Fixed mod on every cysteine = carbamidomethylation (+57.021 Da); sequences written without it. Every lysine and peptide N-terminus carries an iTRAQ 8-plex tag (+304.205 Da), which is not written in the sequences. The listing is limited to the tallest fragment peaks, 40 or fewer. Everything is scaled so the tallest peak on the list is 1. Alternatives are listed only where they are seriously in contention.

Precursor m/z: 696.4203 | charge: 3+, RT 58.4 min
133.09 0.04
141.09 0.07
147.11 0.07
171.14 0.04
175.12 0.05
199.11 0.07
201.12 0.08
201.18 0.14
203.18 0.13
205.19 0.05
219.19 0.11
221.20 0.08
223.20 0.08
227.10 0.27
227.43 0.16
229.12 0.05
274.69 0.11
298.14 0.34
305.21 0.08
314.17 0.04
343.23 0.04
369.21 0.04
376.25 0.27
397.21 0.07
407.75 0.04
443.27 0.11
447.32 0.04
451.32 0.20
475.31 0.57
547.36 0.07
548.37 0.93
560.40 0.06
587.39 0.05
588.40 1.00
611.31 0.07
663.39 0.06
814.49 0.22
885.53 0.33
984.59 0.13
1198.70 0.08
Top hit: AVIPEAVVDILDPK
How sure: 99%
Modified residues: only the fixed ones; Formula: C82[13C]14H163N21[15N]2O27; Mass error: -5.2 ppm; Intensity explained: 64%; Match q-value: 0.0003; Protein: Protein arginine N-methyltransferase 3 (PRMT3, A0A452EVN6); Residues: 393-406; Measured neutral mass: 2086.239 Da
Peak labels: 229.12 = int DI | 274.69 = y2^2+ | 305.21 = whole tag | 376.25 = b1 | 447.32 = a2 | 451.32 = y1 | 475.31 = b2 | 548.37 = y2 | 560.40 = a3 | 588.40 = b3 | 663.39 = y3 | 814.49 = b5 | 885.53 = b6 | 984.59 = b7 | 1198.70 = b9

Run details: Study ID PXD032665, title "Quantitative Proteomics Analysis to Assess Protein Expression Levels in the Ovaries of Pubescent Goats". Organism(s): Capra hircus. Sample conditions: strain: Anhui white goat; material: ovary; itraq mix: prepubertal and pubertal ovaries. enzyme=trypsin. The peptides were measured on Q Exactive HF.